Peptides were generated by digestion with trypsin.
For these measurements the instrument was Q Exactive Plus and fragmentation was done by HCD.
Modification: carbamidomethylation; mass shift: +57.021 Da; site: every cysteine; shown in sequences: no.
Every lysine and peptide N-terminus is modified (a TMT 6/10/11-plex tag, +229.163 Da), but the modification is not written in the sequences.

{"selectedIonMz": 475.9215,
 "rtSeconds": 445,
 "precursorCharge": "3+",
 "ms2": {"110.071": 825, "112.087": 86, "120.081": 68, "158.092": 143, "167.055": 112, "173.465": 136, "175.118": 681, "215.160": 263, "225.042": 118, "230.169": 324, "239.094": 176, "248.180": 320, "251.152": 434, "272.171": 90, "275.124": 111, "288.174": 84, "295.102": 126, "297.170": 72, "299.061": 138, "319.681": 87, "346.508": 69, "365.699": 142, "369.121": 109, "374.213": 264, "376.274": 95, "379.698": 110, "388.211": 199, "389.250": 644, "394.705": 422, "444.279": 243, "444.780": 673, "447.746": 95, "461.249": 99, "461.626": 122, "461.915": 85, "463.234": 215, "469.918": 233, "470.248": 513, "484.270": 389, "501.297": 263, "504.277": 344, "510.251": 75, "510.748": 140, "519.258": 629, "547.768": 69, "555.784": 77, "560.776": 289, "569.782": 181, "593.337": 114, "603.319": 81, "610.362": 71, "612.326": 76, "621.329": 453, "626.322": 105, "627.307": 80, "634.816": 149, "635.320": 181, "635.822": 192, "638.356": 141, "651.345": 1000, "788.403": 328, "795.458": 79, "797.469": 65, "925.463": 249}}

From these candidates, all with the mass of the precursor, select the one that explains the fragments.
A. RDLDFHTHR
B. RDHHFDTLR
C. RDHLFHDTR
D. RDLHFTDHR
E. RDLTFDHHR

B
The b and y ion matches total 6 for A, 16 for B, 10 for C, 6 for D and 6 for E.

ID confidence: almost certain
Ion assignments: y5 at 651.35, imm. H at 110.07, y1 at 175.12, y3 at 389.25, b6^2 at 519.26, precursor-17^3 at 470.25, b3-17 at 621.33, b2^2 at 251.15, y6^2 at 394.71, b2-17 at 484.27, y4 at 504.28, y6 at 788.40, whole tag at 230.17, b7-18^2 at 560.78, b2 at 501.30, y7 at 925.46, precursor-18^3 at 469.92, y7^2 at 463.23, b4^2 at 388.21, b7^2 at 569.78, y1-17 at 158.09, b3 at 638.36, b6-17^2 at 510.75, int HH at 275.12, b4-17^2 at 379.70, b8^2 at 626.32, b3^2 at 319.68, imm. R-17 at 112.09, b6-18^2 at 510.25, a3 at 610.36, imm. F at 120.08